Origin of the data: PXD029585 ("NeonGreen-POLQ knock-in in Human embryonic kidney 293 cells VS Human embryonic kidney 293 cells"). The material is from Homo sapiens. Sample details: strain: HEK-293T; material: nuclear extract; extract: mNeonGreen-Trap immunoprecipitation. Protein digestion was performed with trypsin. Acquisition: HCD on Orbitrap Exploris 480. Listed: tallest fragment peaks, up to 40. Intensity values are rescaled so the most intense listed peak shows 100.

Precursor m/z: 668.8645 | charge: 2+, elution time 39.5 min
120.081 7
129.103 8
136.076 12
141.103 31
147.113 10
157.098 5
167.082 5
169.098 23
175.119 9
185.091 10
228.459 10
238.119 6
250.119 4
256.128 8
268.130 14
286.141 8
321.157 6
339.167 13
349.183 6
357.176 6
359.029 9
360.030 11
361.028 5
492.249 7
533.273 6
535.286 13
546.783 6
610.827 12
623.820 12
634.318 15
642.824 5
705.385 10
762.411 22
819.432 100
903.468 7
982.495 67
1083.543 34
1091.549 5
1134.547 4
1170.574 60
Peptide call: GRLFSGAVDSTVK, probability 90%
Modified residues: none
Formula: C58H97N17O19
Share of listed intensity explained: 6%
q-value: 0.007
Protein match: E3 ubiquitin-protein ligase TRAF7 (TRAF7, Q6Q0C0)
Position in protein: 654-666
Order taken from the database: G1-D9, S10-T11
Assignments: y1+ (147.113); y1-H2O+ (129.103); imm. F (120.081); b9+ (903.468); b11+ (1091.549)
Probable second peptide in the scan: APSTYGGGLSVSSR, charge 2, m/z 669.84; its peaks: b2+ (169.098); y1+ (175.119); b3+ (256.128); y3+ (349.183); b4+ (357.176); y5+ (535.286); y7+ (705.385); y8+ (762.411); y9+ (819.432); y10+ (982.495); y11+ (1083.543); y12+ (1170.574)